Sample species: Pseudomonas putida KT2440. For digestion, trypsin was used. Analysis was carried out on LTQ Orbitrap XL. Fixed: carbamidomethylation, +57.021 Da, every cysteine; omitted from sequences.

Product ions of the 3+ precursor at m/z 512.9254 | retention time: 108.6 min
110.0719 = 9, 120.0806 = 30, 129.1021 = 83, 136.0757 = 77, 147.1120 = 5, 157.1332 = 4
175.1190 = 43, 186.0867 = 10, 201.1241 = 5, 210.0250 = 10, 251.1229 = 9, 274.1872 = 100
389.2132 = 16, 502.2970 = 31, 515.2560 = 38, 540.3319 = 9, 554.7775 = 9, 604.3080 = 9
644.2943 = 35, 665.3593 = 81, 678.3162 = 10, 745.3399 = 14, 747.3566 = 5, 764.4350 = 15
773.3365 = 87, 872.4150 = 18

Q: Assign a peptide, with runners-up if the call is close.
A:
1. RVGSDEEVYLDVR: 0.99

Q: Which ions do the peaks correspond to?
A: 120.0806 = b2-NH3++, 136.0757 = Imm-Y, 175.1190 = y1, 274.1872 = y2, 389.2132 = y3, 502.2970 = y4, 515.2560 = b5, 644.2943 = b6, 665.3593 = y5, 764.4350 = y6, 773.3365 = b7, 872.4150 = b8

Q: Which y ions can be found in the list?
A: y1, y2, y3, y4, y5 and y6.

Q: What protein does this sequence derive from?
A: HTH-type transcriptional regulatory protein TyrR (phhR, Q88EH4), residues 331 to 343.

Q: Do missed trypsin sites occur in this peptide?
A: Number missed: 1, directly after R1.